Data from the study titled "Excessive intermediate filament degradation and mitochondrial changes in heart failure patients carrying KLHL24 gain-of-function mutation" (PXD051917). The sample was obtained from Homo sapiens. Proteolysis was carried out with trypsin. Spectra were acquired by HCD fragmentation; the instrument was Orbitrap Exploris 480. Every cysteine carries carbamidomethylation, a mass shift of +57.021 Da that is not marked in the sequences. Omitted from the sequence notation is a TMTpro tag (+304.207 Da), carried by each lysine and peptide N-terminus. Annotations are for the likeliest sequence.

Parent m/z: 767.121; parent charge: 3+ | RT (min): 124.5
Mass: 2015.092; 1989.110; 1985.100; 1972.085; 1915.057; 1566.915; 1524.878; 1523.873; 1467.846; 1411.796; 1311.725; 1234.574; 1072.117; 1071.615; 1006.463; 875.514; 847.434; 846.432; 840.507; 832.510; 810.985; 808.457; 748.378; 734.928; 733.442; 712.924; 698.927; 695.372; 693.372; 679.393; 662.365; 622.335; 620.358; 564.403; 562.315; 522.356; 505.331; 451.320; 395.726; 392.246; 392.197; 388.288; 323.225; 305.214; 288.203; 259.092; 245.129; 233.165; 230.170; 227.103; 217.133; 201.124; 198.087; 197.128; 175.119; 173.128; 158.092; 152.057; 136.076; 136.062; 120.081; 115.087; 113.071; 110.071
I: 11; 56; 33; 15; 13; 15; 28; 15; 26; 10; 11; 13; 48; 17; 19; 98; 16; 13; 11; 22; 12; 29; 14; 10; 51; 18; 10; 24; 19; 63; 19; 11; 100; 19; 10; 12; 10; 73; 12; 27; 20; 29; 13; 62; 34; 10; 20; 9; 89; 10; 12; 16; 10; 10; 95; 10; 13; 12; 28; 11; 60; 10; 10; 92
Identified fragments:
immonium F 120.081
y1-NH3 158.092
y1 175.119
y2 288.203
whole tag 305.214
internal-PFF 392.197
b1 392.246
b2 505.331
b3 620.358
y5-NH3 662.365
y5 679.393
b7²⁺ 712.924
b4 733.442
b9²⁺ 810.985
b5 832.510
y11²⁺ 840.507
y7 875.514
y9 1467.846
y10 1566.915
Assignment: SLDIVCKPVPFFLR
Est. probability: 99%
Runners-up: nothing close
PTMs: only the fixed ones | Elemental formula: C96[13C]14H177N21[15N]4O25S | Calculated monoisotopic mass: 2298.3419 Da | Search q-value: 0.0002 | Protein's organism: Homo sapiens | Measured neutral mass: 2298.341 Da